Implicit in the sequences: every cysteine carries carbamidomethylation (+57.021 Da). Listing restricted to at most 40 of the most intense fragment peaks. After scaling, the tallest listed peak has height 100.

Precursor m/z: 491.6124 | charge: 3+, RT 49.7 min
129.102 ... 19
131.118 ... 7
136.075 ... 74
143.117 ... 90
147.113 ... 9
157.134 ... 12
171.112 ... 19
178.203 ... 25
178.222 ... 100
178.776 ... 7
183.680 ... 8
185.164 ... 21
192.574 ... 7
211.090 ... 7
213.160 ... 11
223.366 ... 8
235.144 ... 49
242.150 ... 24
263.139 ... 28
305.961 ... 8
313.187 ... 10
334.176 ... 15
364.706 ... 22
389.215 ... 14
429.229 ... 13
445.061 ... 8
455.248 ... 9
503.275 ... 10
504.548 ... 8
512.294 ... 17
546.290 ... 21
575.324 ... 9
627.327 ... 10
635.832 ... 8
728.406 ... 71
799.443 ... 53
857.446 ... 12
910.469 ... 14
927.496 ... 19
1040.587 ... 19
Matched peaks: y1 +K at 147.113, y4 +GGQ at 389.215, y6 +PK[+114.0429] at 728.406, y6++ at 364.706, y7 +A at 799.443, y8 +Q at 927.496, y9 +I at 1040.587, b2 +GI at 171.112, b3 +Y at 334.176, y1-H2O at 129.102, y8-NH3 at 910.469, a2 at 143.117, internal VI-CO at 185.164, internal VI at 213.160, internal YV-CO at 235.144, internal IQ at 242.150, internal YV at 263.139, internal IQA at 313.187, immonium Y at 136.075
Proposed sequence: GIYVIQAPK[+114.0429]GGQK
Confidence in the match: 0.99
Formula: C66H109N19O19 | Theoretical neutral mass: 1471.8147 Da | Mass error: +0.4 ppm | Explained intensity: 65% | Bonds covered: 8 of 12 | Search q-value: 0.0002 | Protein match: E3 ubiquitin-protein ligase RNF213 (RNF213, Q63HN8) | Position in protein: 1544-1556 | Measured neutral mass: 1471.815 Da | Order not shown by the fragments: G1-I2, P8-K9, G10-Q12

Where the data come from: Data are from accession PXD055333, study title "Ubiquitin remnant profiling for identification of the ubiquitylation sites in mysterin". Species of origin: Homo sapiens. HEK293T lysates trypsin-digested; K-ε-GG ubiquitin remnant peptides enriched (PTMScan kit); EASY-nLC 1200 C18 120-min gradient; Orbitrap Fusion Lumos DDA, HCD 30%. Conditions of this sample: strain: HEK293T; material: cells; genotype: mysterin RING finger and RZ finger mutant (H4014N/H4509A) overexpression; extract: K-ε-GG ubiquitin remnant peptide enrichment. The peptides result from digestion with trypsin. MS instrument: Orbitrap Fusion Lumos | fragmentation: HCD.